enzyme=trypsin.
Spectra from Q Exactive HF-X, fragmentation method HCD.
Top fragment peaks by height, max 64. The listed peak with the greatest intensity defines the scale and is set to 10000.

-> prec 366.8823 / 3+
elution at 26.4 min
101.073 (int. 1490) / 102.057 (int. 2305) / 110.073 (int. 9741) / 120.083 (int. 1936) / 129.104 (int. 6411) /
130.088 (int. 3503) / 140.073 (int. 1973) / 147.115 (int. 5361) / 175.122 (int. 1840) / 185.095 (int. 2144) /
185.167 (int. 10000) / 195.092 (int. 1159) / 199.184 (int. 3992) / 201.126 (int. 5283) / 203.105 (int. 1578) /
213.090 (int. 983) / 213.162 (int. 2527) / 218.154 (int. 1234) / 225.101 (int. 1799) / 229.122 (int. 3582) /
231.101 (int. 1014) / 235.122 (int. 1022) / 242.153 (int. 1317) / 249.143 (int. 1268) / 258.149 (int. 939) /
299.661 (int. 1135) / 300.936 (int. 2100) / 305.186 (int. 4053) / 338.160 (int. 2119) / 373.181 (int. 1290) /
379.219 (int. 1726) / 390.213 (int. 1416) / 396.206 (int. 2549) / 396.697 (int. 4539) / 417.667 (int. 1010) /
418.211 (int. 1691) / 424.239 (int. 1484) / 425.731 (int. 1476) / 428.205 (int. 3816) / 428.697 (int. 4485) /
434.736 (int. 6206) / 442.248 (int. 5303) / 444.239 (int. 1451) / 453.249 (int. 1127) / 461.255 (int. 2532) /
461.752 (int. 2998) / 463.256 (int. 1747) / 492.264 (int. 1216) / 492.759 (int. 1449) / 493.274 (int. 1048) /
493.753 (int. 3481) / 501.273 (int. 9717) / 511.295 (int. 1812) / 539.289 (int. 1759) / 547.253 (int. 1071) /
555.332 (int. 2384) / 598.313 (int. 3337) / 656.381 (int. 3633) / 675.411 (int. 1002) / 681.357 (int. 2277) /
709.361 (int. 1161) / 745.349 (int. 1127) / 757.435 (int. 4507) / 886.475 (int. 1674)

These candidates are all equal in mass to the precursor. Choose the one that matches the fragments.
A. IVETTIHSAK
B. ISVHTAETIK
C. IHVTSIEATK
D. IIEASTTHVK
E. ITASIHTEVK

Choice A (IVETTIHSAK). A count of matched b and y ions gives 11 for A, 3 for B, 2 for C, 2 for D and 2 for E.

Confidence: 99%
Assignments: 102.057: imm E; 110.073: imm H; 129.104: y1-H2O; 130.088: y1-NH3; 147.115: y1; 185.167: a2; 201.126: y2-NH3; 213.162: b2; 218.154: y2; 305.186: y3; 379.219: y7 2+; 424.239: y4-H2O; 434.736: y8-H2O 2+; 442.248: y4; 453.249: int(TTIH); 493.274: y9 2+; 555.332: y5; 656.381: y6; 757.435: y7; 886.475: y8
Apparently also in the isolation window: ILQM[Oxidation]HANTR, 3+, precursor 367.20. Ions: 175.122: y1; 390.213: y3; 461.255: y4; 598.313: y5; 745.349: y6